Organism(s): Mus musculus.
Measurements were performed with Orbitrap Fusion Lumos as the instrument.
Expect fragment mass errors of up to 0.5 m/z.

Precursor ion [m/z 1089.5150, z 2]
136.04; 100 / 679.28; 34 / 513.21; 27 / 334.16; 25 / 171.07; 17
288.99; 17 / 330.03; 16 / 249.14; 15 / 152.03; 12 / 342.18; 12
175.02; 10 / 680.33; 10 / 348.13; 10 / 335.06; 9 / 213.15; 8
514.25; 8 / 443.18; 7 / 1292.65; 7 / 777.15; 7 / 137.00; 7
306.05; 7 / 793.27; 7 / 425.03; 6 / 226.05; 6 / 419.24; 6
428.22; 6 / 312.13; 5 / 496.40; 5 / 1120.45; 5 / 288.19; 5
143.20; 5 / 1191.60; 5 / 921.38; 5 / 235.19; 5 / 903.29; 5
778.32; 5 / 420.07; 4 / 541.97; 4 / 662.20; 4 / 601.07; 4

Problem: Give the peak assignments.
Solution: 175.02 -> y1, 288.19 -> y2, 513.21 -> y4, 171.07 -> b2, 334.16 -> b3, 662.20 -> y5-H2O, 679.28 -> y6-H3PO4, 793.27 -> y7-H3PO4, 921.38 -> y8-H3PO4, 1120.45 -> y10-H3PO4, 1191.60 -> y11-H3PO4, 1292.65 -> y12-H3PO4, 143.20 -> a2, 306.05 -> a3, 419.24 -> a4, 136.04 -> imm. Y, 514.25 -> y4 iso1

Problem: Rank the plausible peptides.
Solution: VAYIPDETAAQQNPS[Phospho]PQLR
Confidence in the match: near certain

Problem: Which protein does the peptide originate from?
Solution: Insulin-like growth factor 2 mRNA-binding protein 3 (Igf2bp3, Q9CPN8), residues 151 to 169.

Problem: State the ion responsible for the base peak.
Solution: Identity of m/z 136.04: imm. Y - the immonium ion of tyrosine.